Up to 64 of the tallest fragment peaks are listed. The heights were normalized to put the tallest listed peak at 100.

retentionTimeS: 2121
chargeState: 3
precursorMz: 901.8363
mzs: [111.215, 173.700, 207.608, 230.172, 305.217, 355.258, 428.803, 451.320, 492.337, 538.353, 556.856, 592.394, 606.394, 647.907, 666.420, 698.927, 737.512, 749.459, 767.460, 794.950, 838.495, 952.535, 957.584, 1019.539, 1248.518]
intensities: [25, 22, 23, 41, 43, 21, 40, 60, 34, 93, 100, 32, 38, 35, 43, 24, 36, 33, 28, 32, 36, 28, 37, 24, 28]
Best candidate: [TMTpro]-K[TMTpro]FVEVM[Oxidation]TEYNATQSK[TMTpro]
Match probability: 99%
Lower-ranked matches: n/a
Mods: a TMTpro tag on the N-terminus, a TMTpro tag on K1, oxidation on M6 and a TMTpro tag on K15
Calculated mass: 2702.4771 Da
Backbone bonds with an ion: 11 of 14
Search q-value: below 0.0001
From protein: Syntaxin-1B (Stx1b, P61264)
Location: 125-139
Species: Mus musculus
Stretches of unproven order: F2-V3, M6-E8
Peaks accounted for: intact tag (305.217) | y1 (451.320) | b3^2 (492.337) | y2 (538.353) | b4^2 (556.856) | b5^2 (606.394) | y3 (666.420) | b1 (737.512) | y4-18 (749.459) | y4 (767.460) | b8^2 (794.950) | y5 (838.495) | y6 (952.535) | b12^2 (1019.539)

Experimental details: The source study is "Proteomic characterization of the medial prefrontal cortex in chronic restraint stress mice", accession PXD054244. Organism(s): Mus musculus. Sample conditions: material: medial prefrontal cortex. The proteins were cleaved with trypsin. The experiment used Orbitrap Fusion Lumos as its mass spectrometer.